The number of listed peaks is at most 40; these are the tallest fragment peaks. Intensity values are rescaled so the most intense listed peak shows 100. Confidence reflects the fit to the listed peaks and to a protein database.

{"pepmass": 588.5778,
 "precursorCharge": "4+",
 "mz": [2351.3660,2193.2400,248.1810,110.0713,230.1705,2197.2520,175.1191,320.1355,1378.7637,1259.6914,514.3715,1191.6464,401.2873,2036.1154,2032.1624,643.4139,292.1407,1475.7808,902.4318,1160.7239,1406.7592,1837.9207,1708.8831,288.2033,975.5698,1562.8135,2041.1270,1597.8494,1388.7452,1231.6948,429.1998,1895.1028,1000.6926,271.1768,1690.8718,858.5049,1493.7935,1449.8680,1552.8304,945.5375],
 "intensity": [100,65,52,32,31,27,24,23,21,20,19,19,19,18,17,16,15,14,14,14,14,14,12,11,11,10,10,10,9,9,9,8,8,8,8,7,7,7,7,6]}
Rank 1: (+229.16)-Q(-17.03)AHHTDK(+229.16)FSSQELILR
Confidence: 0.65
Other candidates: other, 0.35
Identified fragments: y1 (175.12), y2 (288.20), y3 (401.29), y4 (514.37), y5 (643.41), y7 (858.50), y8 (945.54), y10 (1449.87), b6 (902.43), b7 (1259.69), b8 (1406.76), b9 (1493.79), b11 (1708.88), b12 (1837.92), y2-NH3 (271.18), b8-H2O (1388.75), b9-H2O (1475.78), b10-H2O (1562.81), b11-H2O (1690.87), a7 (1231.69), a8 (1378.76), H immonium (110.07), whole tag (230.17)

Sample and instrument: The sample is from Homo sapiens. Experimental condition: material: esophageal biopsy; multiplexed: Barrett's esophagus, paired adjacent normal and non-Barrett's control biopsies. Proteins were proteolysed with trypsin. Acquired on Q Exactive HF-X. Where isotope peaks gave a fragment's charge, it was converted to its singly charged m/z.